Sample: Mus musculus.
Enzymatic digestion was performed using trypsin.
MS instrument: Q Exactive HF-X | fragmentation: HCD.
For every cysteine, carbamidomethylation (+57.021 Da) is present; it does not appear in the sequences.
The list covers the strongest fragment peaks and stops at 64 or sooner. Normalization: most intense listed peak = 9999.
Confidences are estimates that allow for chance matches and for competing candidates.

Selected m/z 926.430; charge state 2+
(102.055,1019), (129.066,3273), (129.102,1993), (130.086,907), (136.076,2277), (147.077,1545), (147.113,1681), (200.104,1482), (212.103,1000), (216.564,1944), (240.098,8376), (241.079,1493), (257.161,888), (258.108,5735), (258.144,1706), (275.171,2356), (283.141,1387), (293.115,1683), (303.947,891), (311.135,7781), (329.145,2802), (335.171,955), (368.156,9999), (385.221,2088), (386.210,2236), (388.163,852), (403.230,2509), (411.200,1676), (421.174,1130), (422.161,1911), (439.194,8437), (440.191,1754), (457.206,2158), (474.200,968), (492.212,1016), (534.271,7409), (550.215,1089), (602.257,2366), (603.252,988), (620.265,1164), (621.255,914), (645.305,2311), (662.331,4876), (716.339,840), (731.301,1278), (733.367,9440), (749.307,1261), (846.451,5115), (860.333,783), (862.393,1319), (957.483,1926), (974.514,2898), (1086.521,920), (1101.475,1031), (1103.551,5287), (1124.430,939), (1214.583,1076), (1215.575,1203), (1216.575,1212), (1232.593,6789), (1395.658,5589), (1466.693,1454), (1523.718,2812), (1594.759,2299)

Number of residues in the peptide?
Number of residues: 16.

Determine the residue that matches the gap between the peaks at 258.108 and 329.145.
Observed 71.037, residue mass 71.037, matched to alanine (A).

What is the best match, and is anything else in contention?
EQAGAYEEQLAQMQQK
Conf.: near certain
Also possible: -

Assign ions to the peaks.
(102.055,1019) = a1, (129.066,3273) = int. AG, (129.102,1993) = y1-H2O, (130.086,907) = y1-NH3, (136.076,2277) = immonium Y, (147.077,1545) = n/a, (147.113,1681) = y1, (200.104,1482) = int. QA, (212.103,1000) = n/a, (216.564,1944) = n/a, (240.098,8376) = b2-H2O, (241.079,1493) = b2-NH3, (257.161,888) = y2-H2O, (258.108,5735) = b2, (258.144,1706) = y2-NH3, (275.171,2356) = y2, (283.141,1387) = n/a, (293.115,1683) = int. YE, (303.947,891) = n/a, (311.135,7781) = b3-H2O, (329.145,2802) = b3, (335.171,955) = n/a, (368.156,9999) = b4-H2O, (385.221,2088) = y3-H2O, (386.210,2236) = n/a, (388.163,852) = int. QMQ, (403.230,2509) = y3, (411.200,1676) = n/a, (421.174,1130) = int. GAYE, (422.161,1911) = n/a, (439.194,8437) = b5-H2O, (440.191,1754) = n/a, (457.206,2158) = b5, (474.200,968) = n/a, (492.212,1016) = n/a, (534.271,7409) = y4, (550.215,1089) = int. YEEQ, (602.257,2366) = b6-H2O, (603.252,988) = n/a, (620.265,1164) = b6, (621.255,914) = n/a, (645.305,2311) = y5-NH3, (662.331,4876) = y5, (716.339,840) = y6-NH3, (731.301,1278) = b7-H2O, (733.367,9440) = y6, (749.307,1261) = b7, (846.451,5115) = y7, (860.333,783) = b8-H2O, (862.393,1319) = n/a, (957.483,1926) = y8-NH3, (974.514,2898) = y8, (1086.521,920) = y9-NH3, (1101.475,1031) = b10-H2O, (1103.551,5287) = y9, (1124.430,939) = n/a, (1214.583,1076) = y10-H2O, (1215.575,1203) = y10-NH3, (1216.575,1212) = y10-NH3+i, (1232.593,6789) = y10, (1395.658,5589) = y11, (1466.693,1454) = y12, (1523.718,2812) = y13, (1594.759,2299) = y14

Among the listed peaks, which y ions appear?
y1, y2, y3, y4, y5, y6, y7, y8, y9, y10, y11, y12, y13 and y14.